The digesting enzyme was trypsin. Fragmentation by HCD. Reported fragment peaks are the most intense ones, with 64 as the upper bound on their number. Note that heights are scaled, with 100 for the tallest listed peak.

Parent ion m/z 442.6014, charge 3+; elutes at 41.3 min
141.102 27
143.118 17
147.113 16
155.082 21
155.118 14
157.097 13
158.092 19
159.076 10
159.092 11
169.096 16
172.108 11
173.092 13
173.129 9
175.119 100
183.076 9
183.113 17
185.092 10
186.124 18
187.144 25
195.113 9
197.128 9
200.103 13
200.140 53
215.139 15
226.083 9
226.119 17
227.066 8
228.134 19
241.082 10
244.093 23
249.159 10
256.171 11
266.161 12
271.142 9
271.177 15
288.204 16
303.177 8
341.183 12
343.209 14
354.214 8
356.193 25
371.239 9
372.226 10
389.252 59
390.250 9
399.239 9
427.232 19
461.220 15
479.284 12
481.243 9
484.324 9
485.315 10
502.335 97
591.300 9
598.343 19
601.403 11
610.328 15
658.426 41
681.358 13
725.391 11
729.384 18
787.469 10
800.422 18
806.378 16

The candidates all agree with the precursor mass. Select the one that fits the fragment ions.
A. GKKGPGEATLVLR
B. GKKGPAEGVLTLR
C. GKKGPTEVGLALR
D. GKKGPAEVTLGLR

The peptide is GKKGPAEGVLTLR (B).

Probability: 99%
Fragment matches: 158.092 is y(1)-NH3, 169.096 is b(2)-NH3, 175.119 is y(1), 186.124 is b(2), 226.119 is int. GPA, 271.177 is y(2)-NH3, 288.204 is y(2), 354.214 is b(4)-NH3, 371.239 is b(4), 372.226 is y(3)-NH3, 389.252 is y(3), 484.324 is y(4)-H2O, 502.335 is y(4), 601.403 is y(5), 658.426 is y(6), 725.391 is b(8), 787.469 is y(7)